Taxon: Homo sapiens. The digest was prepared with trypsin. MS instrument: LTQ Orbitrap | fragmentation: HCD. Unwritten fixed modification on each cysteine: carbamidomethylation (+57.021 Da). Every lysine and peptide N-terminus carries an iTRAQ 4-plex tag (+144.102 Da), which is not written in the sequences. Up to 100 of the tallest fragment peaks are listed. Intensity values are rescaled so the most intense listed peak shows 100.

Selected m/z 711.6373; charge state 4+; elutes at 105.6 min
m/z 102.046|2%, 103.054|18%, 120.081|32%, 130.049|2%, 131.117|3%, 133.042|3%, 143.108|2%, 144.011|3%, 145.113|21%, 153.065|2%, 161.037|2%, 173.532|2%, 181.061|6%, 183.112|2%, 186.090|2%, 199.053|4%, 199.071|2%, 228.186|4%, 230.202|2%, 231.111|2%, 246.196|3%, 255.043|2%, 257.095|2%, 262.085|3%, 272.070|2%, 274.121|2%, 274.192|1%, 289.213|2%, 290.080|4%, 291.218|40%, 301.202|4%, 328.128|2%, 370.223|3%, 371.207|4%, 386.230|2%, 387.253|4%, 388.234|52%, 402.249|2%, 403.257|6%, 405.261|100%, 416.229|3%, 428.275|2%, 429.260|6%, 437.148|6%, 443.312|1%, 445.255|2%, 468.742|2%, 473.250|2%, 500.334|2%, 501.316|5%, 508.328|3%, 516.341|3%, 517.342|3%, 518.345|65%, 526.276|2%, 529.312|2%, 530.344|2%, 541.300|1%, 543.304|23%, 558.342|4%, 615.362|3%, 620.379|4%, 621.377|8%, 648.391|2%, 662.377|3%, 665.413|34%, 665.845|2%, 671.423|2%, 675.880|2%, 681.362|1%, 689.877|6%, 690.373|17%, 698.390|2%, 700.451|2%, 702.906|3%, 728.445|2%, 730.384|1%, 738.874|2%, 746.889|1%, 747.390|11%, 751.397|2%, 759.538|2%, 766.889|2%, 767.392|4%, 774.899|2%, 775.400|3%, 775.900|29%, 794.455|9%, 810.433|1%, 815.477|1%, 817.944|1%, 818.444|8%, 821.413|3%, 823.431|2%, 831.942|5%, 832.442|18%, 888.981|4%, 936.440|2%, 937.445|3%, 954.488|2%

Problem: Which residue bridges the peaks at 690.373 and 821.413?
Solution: The residue mass of methionine (M) is 131.040, which matches the gap of 131.040.

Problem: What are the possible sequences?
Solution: IGNNFMDGLKDGIILCEFINK 99%

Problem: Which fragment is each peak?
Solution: 120.081 Imm-F; 133.042 Imm-C(cam); 230.202 a1; 262.085 CE-CO internal; 272.070 CE-H2O internal; 274.121 LC internal; 274.192 y1-NH3; 290.080 CE internal; 291.218 y1; 388.234 y2-NH3; 405.261 y2; 429.260 b3; 437.148 CEF internal; 443.312 GLK internal; 445.255 KDG internal; 468.742 y6-H2O^2; 500.334 y3-H2O; 501.316 y3-NH3; 518.345 y3; 526.276 b4-NH3; 543.304 b4; 558.342 DGLK internal; 648.391 y4-NH3; 662.377 a5; 665.413 y4; 675.880 y10^2; 681.362 b10-NH3^2; 689.877 b10^2; 690.373 b5; 738.874 b11-NH3^2; 747.390 b11^2; 766.889 b12-H2O^2; 767.392 b12-NH3^2; 775.900 b12^2; 794.455 y5; 821.413 b6; 823.431 b13-H2O^2; 832.442 b13^2; 888.981 b14^2; 936.440 b7; 937.445 b7 13C; 954.488 y6

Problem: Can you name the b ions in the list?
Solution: b3, b4, b5, b6, b7, b10, b11, b12, b13 and b14.

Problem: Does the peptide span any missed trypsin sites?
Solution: Count: 1. Location: after K10.